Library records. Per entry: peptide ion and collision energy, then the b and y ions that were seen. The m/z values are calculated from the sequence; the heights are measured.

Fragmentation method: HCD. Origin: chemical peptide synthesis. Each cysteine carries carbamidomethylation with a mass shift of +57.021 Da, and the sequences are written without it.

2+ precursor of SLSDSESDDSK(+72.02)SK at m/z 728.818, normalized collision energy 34
(147.11;858) y(1)
(201.12;6177) b(2)
(234.14;1389) y(2)
(288.16;1426) b(3)
(403.18;622) b(4)
(434.26;1348) y(3)
(490.21;427) b(5)
(521.29;2517) y(4)
(636.32;2360) y(5)
(751.35;2302) y(6)
(838.38;7603) y(7)
(967.42;3103) y(8)
(1023.37;302) b(10)
(1054.45;5811) y(9)
(1169.48;3413) y(10)
(1256.51;10000) y(11)

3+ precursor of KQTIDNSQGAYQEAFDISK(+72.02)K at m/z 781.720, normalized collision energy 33
(147.11;7493) y(1)
(257.16;1544) b(2)
(347.23;5811) y(2)
(434.26;9835) y(3)
(471.29;6668) b(4)
(486.74;1774) b(9)++
(547.34;5261) y(4)
(662.37;5655) y(5)
(700.36;1935) b(6)
(787.39;1276) b(7)
(809.44;10000) y(6)
(880.48;9853) y(7)
(915.45;1322) b(8)
(972.47;3226) b(9)
(1009.52;8433) y(8)
(1043.51;7392) b(10)
(1137.58;5082) y(9)
(1206.57;3504) b(11)
(1300.64;2309) y(10)
(1428.70;1536) y(12)
(1463.68;2530) b(13)

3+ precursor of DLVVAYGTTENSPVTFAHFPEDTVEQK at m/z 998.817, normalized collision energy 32
(147.11;1421) y(1)
(229.12;10000) b(2)
(275.17;1088) y(2)
(328.19;8271) b(3)
(360.18;165) y(6)++
(404.21;2015) y(3)
(427.26;3020) b(4)
(498.29;2749) b(5)
(503.28;1206) y(4)
(604.33;1786) y(5)
(615.29;147) y(10)++
(661.36;754) b(6)
(719.36;446) y(6)
(724.35;276) y(12)++
(774.87;579) y(13)++
(824.40;64) y(14)++
(848.40;407) y(7)
(872.93;833) y(15)++
(916.45;533) y(16)++
(945.45;4128) y(8)
(973.47;1570) y(17)++
(1025.50;38) b(19)++
(1037.99;1034) y(18)++
(1088.51;1521) y(19)++
(1092.52;2388) y(9)
(1138.55;449) b(21)++
(1139.04;293) y(20)++
(1167.55;4053) y(21)++
(1229.58;1340) y(10)
(1249.08;1412) y(22)++
(1250.59;1160) b(12)
(1284.60;2537) y(23)++
(1300.62;316) y(11)
(1334.13;1249) y(24)++
(1447.69;274) y(12)
(1548.73;386) y(13)
(1744.85;1080) y(15)
(1831.89;264) y(16)

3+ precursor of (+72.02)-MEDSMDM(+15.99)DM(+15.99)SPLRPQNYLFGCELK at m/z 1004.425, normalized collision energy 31
(147.11;10000) y(1)
(260.20;7568) y(2)
(389.24;2881) y(3)
(433.73;525) y(7)++
(549.27;379) y(4)
(606.29;3516) y(5)
(753.36;332) y(6)
(762.89;1581) y(12)++
(822.31;1102) b(13)++
(911.47;1410) y(15)++
(1042.50;3435) y(17)++
(1143.55;1455) y(9)
(1271.61;154) y(10)
(1368.66;602) y(11)

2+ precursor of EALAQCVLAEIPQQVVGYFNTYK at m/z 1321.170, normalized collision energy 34
(147.11;496) y(1)
(201.09;2384) b(2)
(310.18;688) y(2)
(314.17;2155) b(3)
(385.21;1334) b(4)
(411.22;761) y(3)
(513.27;1137) b(5)
(525.27;1548) y(4)
(672.34;3098) y(5)
(673.30;424) b(6)
(772.37;2150) b(7)
(835.40;1588) y(6)
(885.45;1158) b(8)
(892.42;6367) y(7)
(956.49;754) b(9)
(991.49;3984) y(8)
(1085.53;944) b(10)
(1090.56;1744) y(9)
(1218.62;858) y(10)
(1443.73;10000) y(12)
(1556.81;1359) y(13)
(1685.85;837) y(14)
(1756.89;1057) y(15)
(1869.97;772) y(16)

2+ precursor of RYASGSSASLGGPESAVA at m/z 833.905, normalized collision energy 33
(189.12;1169) y(2)
(260.16;82) y(3)
(320.17;304) b(2)
(347.19;91) y(4)
(391.21;703) b(3)
(434.20;97) b(9)++
(478.24;460) b(4)
(519.25;575) b(11)++
(535.26;333) b(5)
(547.76;448) b(12)++
(573.29;463) y(6)
(596.29;248) b(13)++
(622.29;704) b(6)
(660.81;493) b(14)++
(687.33;267) y(8)
(704.33;562) b(15)++
(709.33;623) b(7)
(739.85;103) b(16)++
(780.36;2189) b(8)
(867.40;2517) b(9)
(980.48;6006) b(10)
(1037.50;5288) b(11)
(1094.52;10000) b(12)
(1189.57;1078) y(14)
(1191.58;170) b(13)
(1276.60;115) y(15)
(1320.62;1184) b(14)
(1407.65;497) b(15)
(1478.69;1302) b(16)

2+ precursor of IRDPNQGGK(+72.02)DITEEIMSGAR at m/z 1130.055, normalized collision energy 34
(175.12;3413) y(1)
(385.22;10000) b(3)
(390.21;2076) y(4)
(596.32;955) b(5)
(634.33;2246) y(6)
(763.38;2678) y(7)
(813.39;1400) b(14)++
(993.47;2092) y(9)
(1106.55;6006) y(10)
(1153.56;6543) b(10)
(1221.58;2080) y(11)
(1266.64;1133) b(11)
(1496.73;1503) b(13)
(1535.74;2128) y(14)
(1625.78;2095) b(14)
(1663.80;891) y(15)
(1874.89;6387) y(17)

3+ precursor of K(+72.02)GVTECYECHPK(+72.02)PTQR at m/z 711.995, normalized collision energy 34
(175.12;2147) y(1)
(258.14;4370) b(2)
(303.18;203) y(2)
(357.21;4543) b(3)
(399.73;834) y(6)++
(404.23;194) y(3)
(458.26;298) b(4)
(468.26;406) y(7)++
(501.28;4280) y(4)
(701.39;754) y(5)
(798.45;10000) y(6)
(889.39;119) y(13)++
(916.40;327) b(14)++
(935.51;1796) y(7)